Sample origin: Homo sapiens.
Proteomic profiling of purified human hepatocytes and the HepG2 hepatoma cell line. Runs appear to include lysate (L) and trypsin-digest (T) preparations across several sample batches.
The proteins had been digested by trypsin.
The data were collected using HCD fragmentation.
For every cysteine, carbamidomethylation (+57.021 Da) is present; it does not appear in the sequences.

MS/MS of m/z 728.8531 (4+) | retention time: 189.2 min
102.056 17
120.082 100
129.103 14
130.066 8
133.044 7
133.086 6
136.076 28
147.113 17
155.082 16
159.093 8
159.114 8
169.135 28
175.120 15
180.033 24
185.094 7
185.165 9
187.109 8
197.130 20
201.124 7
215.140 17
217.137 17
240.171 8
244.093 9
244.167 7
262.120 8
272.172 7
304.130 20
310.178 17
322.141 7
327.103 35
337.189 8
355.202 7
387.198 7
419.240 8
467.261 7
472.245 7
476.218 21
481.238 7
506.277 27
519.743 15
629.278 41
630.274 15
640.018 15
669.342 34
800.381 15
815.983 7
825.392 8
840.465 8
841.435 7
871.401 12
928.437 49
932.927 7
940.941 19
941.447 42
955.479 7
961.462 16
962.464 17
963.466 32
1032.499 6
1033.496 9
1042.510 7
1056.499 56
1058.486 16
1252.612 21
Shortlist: {"LTEQVFNEAPGISCNPVQGAMYSFPR": "firm, 99%"}
Mods: only the fixed ones
Monoisotopic mass: 2911.3633 Da
Error: +6.9 ppm
Explained intensity: 52%
Bond coverage: 14 of 25
From protein: Alanine aminotransferase 1 (GPT, P24298)
Species: Homo sapiens
Stretches of unproven order: L1-T2, E3-Q4, V5-E8, P10-N15, P16-V17
Assignments: 175.120 y1 | 272.172 y2 | 419.240 y3 | 506.277 y4 | 669.342 y5 | 800.381 y6 | 871.401 y7 | 928.437 y8 | 1056.499 y9 | 1252.612 y11 | 940.941 y17^2 | 215.140 b2 | 472.245 b4 | 961.462 b8 | 1032.499 b9 | 519.743 y9-H2O^2 | 197.130 b2-H2O | 155.082 internal PG | 201.124 internal IS | 244.093 internal NE | 262.120 internal FN | 355.202 internal PGIS | 102.056 E immonium | 120.082 F immonium | 133.044 C(cam) immonium | 136.076 Y immonium | 962.464 b8 iso1